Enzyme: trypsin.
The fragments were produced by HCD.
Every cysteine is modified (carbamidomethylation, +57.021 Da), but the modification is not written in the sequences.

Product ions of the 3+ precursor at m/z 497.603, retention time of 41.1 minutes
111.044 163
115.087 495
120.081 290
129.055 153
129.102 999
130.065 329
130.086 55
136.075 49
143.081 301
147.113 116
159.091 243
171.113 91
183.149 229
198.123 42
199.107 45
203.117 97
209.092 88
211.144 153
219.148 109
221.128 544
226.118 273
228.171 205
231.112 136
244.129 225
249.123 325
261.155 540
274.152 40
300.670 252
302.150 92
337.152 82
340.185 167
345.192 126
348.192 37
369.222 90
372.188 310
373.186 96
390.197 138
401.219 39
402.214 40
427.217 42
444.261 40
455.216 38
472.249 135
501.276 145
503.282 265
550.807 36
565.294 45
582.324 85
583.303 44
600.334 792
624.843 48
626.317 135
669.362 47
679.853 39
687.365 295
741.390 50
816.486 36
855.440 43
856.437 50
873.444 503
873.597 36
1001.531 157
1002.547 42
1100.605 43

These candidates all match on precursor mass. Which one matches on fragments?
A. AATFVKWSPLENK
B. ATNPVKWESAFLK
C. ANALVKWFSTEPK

Candidate A.

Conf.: 99%
Ions assigned: 147.113 -> y1, 261.155 -> y2, 390.197 -> y3, 503.282 -> y4, 600.334 -> y5, 300.670 -> y5²⁺, 687.365 -> y6, 873.444 -> y7, 1001.531 -> y8, 501.276 -> y8²⁺, 1100.605 -> y9, 550.807 -> y9²⁺, 143.081 -> b2, 244.129 -> b3, 129.102 -> y1-H2O, 130.086 -> y1-NH3, 372.188 -> y3-H2O, 582.324 -> y5-H2O, 583.303 -> y5-NH3, 669.362 -> y6-H2O, 855.440 -> y7-H2O, 226.118 -> b3-H2O, 373.186 -> b4-H2O, 472.249 -> b5-H2O, 115.087 -> a2, 183.149 -> int PL-CO, 211.144 -> int PL, 221.128 -> int TF-CO, 228.171 -> int VK, 231.112 -> int TF-H2O, 249.123 -> int TF, 340.185 -> int PLE, 348.192 -> int TFV, 402.214 -> int KWS, 427.217 -> int SPLE, 120.081 -> immonium F, 159.091 -> immonium W